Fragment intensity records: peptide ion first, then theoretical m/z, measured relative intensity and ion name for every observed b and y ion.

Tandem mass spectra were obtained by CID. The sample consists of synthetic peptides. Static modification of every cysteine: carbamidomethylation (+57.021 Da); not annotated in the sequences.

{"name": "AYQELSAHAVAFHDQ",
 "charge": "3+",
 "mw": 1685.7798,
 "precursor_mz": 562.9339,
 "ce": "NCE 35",
 "data": [[235.108,12.3,"b2"],[262.103,0.7,"y2"],[273.619,0.1,"y4^2+"],[309.138,1.0,"y5^2+"],[358.672,0.4,"y6^2+"],[363.166,5.6,"b3"],[394.190,0.4,"y7^2+"],[399.162,1.8,"y3"],[450.714,5.6,"b8^2+"],[462.720,4.4,"y8^2+"],[486.233,7.3,"b9^2+"],[492.209,5.6,"b4"],[498.238,8.8,"y9^2+"],[535.767,14.8,"b10^2+"],[546.231,7.7,"y4"],[571.285,3.5,"b11^2+"],[598.296,14.2,"y11^2+"],[605.293,6.6,"b5"],[617.268,20.6,"y5"],[644.820,1.4,"b12^2+"],[662.818,44.3,"y12^2+"],[692.325,3.0,"b6"],[713.349,3.2,"b13^2+"],[716.336,2.8,"y6"],[726.847,100.0,"y13^2+"],[763.362,0.4,"b7"],[770.863,9.2,"b14^2+"],[787.373,3.5,"y7"],[808.379,3.7,"y14^2+"],[900.421,0.6,"b8"],[924.432,0.4,"y8"],[971.458,4.0,"b9"],[995.469,0.1,"y9"],[1070.526,0.5,"b10"],[1082.501,0.2,"y10"],[1141.564,0.2,"b11"],[1195.585,0.1,"y11"],[1288.632,0.1,"b12"]]}

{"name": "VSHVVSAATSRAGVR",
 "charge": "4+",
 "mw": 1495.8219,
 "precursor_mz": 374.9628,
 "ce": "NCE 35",
 "data": [[166.108,0.3,"y3^2+"],[175.119,12.9,"y1"],[187.108,2.1,"b2"],[212.121,0.9,"b4^2+"],[215.798,0.8,"y6^3+"],[249.480,5.0,"y7^3+"],[261.655,24.6,"b5^2+"],[273.159,13.0,"y8^3+"],[279.677,1.8,"y5^2+"],[296.839,8.5,"y9^3+"],[305.171,7.7,"b6^2+"],[323.193,22.3,"y6^2+"],[324.167,7.8,"b3"],[325.849,17.4,"y10^3+"],[331.209,3.1,"y3"],[340.690,10.6,"b7^2+"],[358.872,24.4,"y11^3+"],[365.868,62.5,"b11^3+"],[376.208,0.1,"b8^2+"],[391.895,2.3,"y12^3+"],[402.246,4.4,"y4"],[409.236,100.0,"y8^2+"],[423.235,24.1,"b4"],[426.732,6.2,"b9^2+"],[437.581,11.1,"y13^3+"],[441.577,6.8,"b14^3+"],[444.754,33.6,"y9^2+"],[466.592,97.2,"y14^3+"],[470.248,6.8,"b10^2+"],[488.270,92.6,"y10^2+"],[522.303,15.3,"b5"],[537.804,4.6,"y11^2+"],[548.299,1.8,"b11^2+"],[558.347,0.1,"y5"],[587.339,3.5,"y12^2+"],[609.336,5.4,"b6"],[612.328,0.5,"b13^2+"],[645.379,0.1,"y6"],[655.868,0.1,"y13^2+"],[680.373,4.2,"b7"],[699.384,0.1,"y14^2+"],[751.410,1.2,"b8"]]}

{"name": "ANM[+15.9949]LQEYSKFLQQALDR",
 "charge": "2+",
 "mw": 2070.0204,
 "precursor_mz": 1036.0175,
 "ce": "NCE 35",
 "data": [[290.146,0.6,"y2"],[333.123,6.0,"b3"],[403.230,9.7,"y3"],[446.207,4.9,"b4"],[474.267,22.1,"y4"],[541.253,2.8,"b9^2+"],[574.265,6.3,"b5"],[602.326,22.9,"y5"],[603.336,4.9,"y10^2+"],[671.329,1.9,"b11^2+"],[703.308,9.2,"b6"],[730.384,34.6,"y6"],[735.358,10.0,"b12^2+"],[749.388,6.6,"y12^2+"],[799.388,4.4,"b13^2+"],[813.418,18.4,"y13^2+"],[834.906,5.0,"b14^2+"],[843.468,60.0,"y7"],[866.371,12.1,"b7"],[869.960,22.5,"y14^2+"],[891.448,12.8,"b15^2+"],[943.477,42.4,"y15^2+"],[953.403,11.9,"b8"],[990.537,100.0,"y8"],[1000.499,16.6,"y16^2+"],[1081.498,7.2,"b9"],[1118.632,25.0,"y9"],[1205.664,67.9,"y10"],[1228.567,17.2,"b10"],[1341.651,15.6,"b11"],[1368.727,39.6,"y11"],[1469.709,9.6,"b12"],[1497.770,36.0,"y12"],[1597.768,2.9,"b13"],[1625.828,15.1,"y13"],[1668.805,3.5,"b14"],[1738.912,3.6,"y14"],[1781.889,1.6,"b15"],[1896.916,18.3,"b16"]]}

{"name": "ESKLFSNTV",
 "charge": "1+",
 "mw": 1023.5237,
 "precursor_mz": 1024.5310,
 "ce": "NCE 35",
 "data": [[333.177,0.8,"y3"],[345.177,7.9,"b3"],[420.209,1.3,"y4"],[458.261,37.5,"b4"],[567.277,14.8,"y5"],[605.329,55.0,"b5"],[680.361,27.7,"y6"],[692.361,31.1,"b6"],[806.404,41.7,"b7"],[808.456,51.7,"y7"],[895.488,49.0,"y8"],[907.452,100.0,"b8"]]}

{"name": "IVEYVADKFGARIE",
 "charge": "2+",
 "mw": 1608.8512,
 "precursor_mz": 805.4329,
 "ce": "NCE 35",
 "data": [[261.145,0.9,"y2"],[342.202,11.8,"b3"],[410.737,0.8,"y7^2+"],[417.246,9.5,"y3"],[468.251,0.4,"y8^2+"],[488.283,9.2,"y4"],[503.769,4.4,"y9^2+"],[505.266,20.3,"b4"],[533.284,1.1,"b9^2+"],[545.304,43.9,"y5"],[553.304,6.2,"y10^2+"],[604.334,14.9,"b5"],[634.835,51.7,"y11^2+"],[675.364,62.1,"b12^2+"],[675.371,62.1,"b6"],[692.373,67.0,"y6"],[699.357,69.5,"y12^2+"],[731.906,25.1,"b13^2+"],[748.891,19.2,"y13^2+"],[790.398,20.5,"b7"],[820.468,91.6,"y7"],[918.493,8.4,"b8"],[935.495,44.8,"y8"],[1006.532,100.0,"y9"],[1065.562,18.3,"b9"],[1105.600,44.2,"y10"],[1122.583,5.0,"b10"],[1193.620,4.6,"b11"],[1268.663,19.2,"y11"],[1349.721,1.6,"b12"],[1397.706,19.4,"y12"],[1462.805,0.2,"b13"],[1496.774,0.8,"y13"]]}

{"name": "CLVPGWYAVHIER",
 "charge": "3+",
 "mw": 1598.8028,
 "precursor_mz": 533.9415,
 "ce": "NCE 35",
 "data": [[175.119,1.9,"y1"],[209.126,0.2,"y3^2+"],[274.122,18.1,"b2"],[277.656,1.7,"y4^2+"],[304.162,0.7,"y2"],[327.190,1.6,"y5^2+"],[362.709,1.8,"y6^2+"],[373.190,33.6,"b3"],[417.246,1.9,"y3"],[444.240,3.7,"y7^2+"],[470.243,2.3,"b4"],[527.265,2.6,"b5"],[537.280,0.2,"y8^2+"],[554.305,5.7,"y4"],[592.289,1.7,"b10^2+"],[614.317,100.0,"y10^2+"],[648.832,1.3,"b11^2+"],[653.373,2.8,"y5"],[663.851,36.6,"y11^2+"],[713.344,2.4,"b6"],[713.353,2.4,"b12^2+"],[720.393,1.5,"y12^2+"],[724.410,3.0,"y6"],[876.407,0.5,"b7"],[887.473,1.4,"y7"],[947.444,0.5,"b8"],[1046.513,0.2,"b9"],[1073.553,0.1,"y8"],[1130.574,0.1,"y9"],[1326.695,0.1,"y11"]]}

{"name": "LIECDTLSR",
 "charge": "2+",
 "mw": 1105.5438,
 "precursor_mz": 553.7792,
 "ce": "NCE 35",
 "data": [[175.119,1.3,"y1"],[227.175,18.4,"b2"],[262.151,10.9,"y2"],[296.158,0.3,"y5^2+"],[356.218,5.9,"b3"],[375.235,5.5,"y3"],[376.174,0.8,"y6^2+"],[440.695,16.7,"y7^2+"],[476.283,6.1,"y4"],[497.237,7.0,"y8^2+"],[516.249,2.7,"b4"],[591.310,9.7,"y5"],[631.276,2.9,"b5"],[732.323,1.9,"b6"],[751.340,26.6,"y6"],[845.407,4.3,"b7"],[880.383,100.0,"y7"],[932.439,1.2,"b8"],[993.467,2.2,"y8"]]}

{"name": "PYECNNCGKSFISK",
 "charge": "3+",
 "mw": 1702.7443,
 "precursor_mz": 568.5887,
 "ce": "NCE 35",
 "data": [[174.118,0.1,"y3^2+"],[234.145,9.2,"y2"],[261.123,21.3,"b2"],[291.168,0.4,"y5^2+"],[347.229,3.0,"y3"],[355.216,1.1,"y6^2+"],[383.727,2.4,"y7^2+"],[390.166,15.2,"b3"],[463.742,12.8,"y8^2+"],[494.297,1.4,"y4"],[520.763,2.1,"y9^2+"],[550.197,13.5,"b4"],[562.218,4.3,"b9^2+"],[577.785,6.2,"y10^2+"],[581.329,14.5,"y5"],[605.734,0.9,"b10^2+"],[657.800,33.2,"y11^2+"],[664.240,2.6,"b5"],[679.269,2.1,"b11^2+"],[709.424,2.8,"y6"],[722.321,100.0,"y12^2+"],[735.811,1.0,"b12^2+"],[766.446,11.2,"y7"],[778.282,4.8,"b6"],[779.327,4.0,"b13^2+"],[803.853,67.9,"y13^2+"],[926.476,3.9,"y8"],[938.313,1.3,"b7"],[995.335,1.2,"b8"],[1040.519,0.8,"y9"],[1123.430,1.0,"b9"],[1154.562,2.0,"y10"],[1210.462,1.0,"b10"],[1314.593,0.2,"y11"],[1357.530,0.2,"b11"]]}

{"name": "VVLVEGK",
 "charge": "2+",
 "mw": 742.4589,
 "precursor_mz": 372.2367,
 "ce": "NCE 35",
 "data": [[147.113,0.1,"y1"],[199.144,33.0,"b2"],[204.134,2.4,"y2"],[273.168,0.9,"y5^2+"],[312.228,4.9,"b3"],[322.703,0.3,"y6^2+"],[333.177,1.7,"y3"],[411.297,1.1,"b4"],[432.245,8.6,"y4"],[540.339,2.2,"b5"],[545.329,100.0,"y5"],[597.361,0.1,"b6"],[644.398,3.4,"y6"]]}

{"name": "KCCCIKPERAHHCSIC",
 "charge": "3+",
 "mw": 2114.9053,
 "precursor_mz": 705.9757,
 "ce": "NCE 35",
 "data": [[289.133,3.9,"b2"],[292.133,5.3,"y2"],[305.101,0.3,"b4^2+"],[379.165,1.4,"y3"],[407.160,0.3,"y6^2+"],[425.690,0.5,"b6^2+"],[449.164,1.0,"b3"],[474.217,0.9,"b7^2+"],[520.729,1.8,"y8^2+"],[538.738,1.9,"b8^2+"],[539.195,8.8,"y4"],[585.251,3.1,"y9^2+"],[609.194,24.2,"b4"],[616.788,33.6,"b9^2+"],[633.777,20.1,"y10^2+"],[652.307,25.5,"b10^2+"],[676.254,49.4,"y5"],[697.824,17.4,"y11^2+"],[720.836,24.6,"b11^2+"],[722.278,13.4,"b5"],[754.366,3.3,"y12^2+"],[789.366,48.6,"b12^2+"],[813.313,4.2,"y6"],[834.382,10.2,"y13^2+"],[850.373,9.8,"b6"],[869.381,20.4,"b13^2+"],[884.350,5.1,"y7"],[914.397,37.1,"y14^2+"],[947.426,3.7,"b7"],[969.439,55.7,"b15^2+"],[994.412,100.0,"y15^2+"],[1040.451,1.8,"y8"],[1076.469,2.4,"b8"],[1169.494,1.5,"y9"],[1232.570,4.3,"b9"],[1266.547,4.8,"y10"],[1394.642,0.5,"y11"]]}

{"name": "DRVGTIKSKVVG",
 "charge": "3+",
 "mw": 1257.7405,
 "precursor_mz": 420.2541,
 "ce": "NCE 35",
 "data": [[136.571,1.7,"b2^2+"],[175.108,28.4,"y2"],[186.106,0.7,"b3^2+"],[201.639,2.0,"y4^2+"],[214.616,0.9,"b4^2+"],[245.155,1.0,"y5^2+"],[265.140,6.7,"b5^2+"],[272.135,12.4,"b2"],[274.176,4.1,"y3"],[309.203,30.9,"y6^2+"],[321.682,2.1,"b6^2+"],[371.204,18.9,"b3"],[385.730,7.3,"b7^2+"],[402.271,30.3,"y4"],[428.225,7.7,"b4"],[429.246,7.7,"b8^2+"],[489.303,98.3,"y5"],[493.293,62.9,"b9^2+"],[494.314,13.5,"y10^2+"],[529.273,80.6,"b5"],[542.827,100.0,"b10^2+"],[572.364,2.9,"y11^2+"],[592.362,17.7,"b11^2+"],[617.398,49.9,"y6"],[642.357,75.9,"b6"],[730.482,1.5,"y7"],[770.452,7.3,"b7"],[831.530,0.1,"y8"],[857.484,1.6,"b8"],[888.551,0.2,"y9"],[985.579,0.1,"b9"]]}

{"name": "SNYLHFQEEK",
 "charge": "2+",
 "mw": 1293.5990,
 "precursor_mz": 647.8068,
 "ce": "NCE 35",
 "data": [[202.082,11.5,"b2"],[276.155,11.0,"y2"],[308.148,0.2,"b5^2+"],[340.666,0.4,"y5^2+"],[365.146,33.0,"b3"],[405.198,5.0,"y3"],[409.196,7.9,"y6^2+"],[465.738,3.2,"y7^2+"],[478.230,5.8,"b4"],[510.233,0.6,"b8^2+"],[533.257,11.2,"y4"],[547.269,30.7,"y8^2+"],[604.291,9.8,"y9^2+"],[615.289,27.0,"b5"],[680.325,48.1,"y5"],[762.357,17.5,"b6"],[817.384,100.0,"y6"],[890.416,12.9,"b7"],[930.468,45.0,"y7"],[1019.458,39.9,"b8"],[1093.531,14.7,"y8"],[1148.501,20.4,"b9"],[1207.574,0.3,"y9"]]}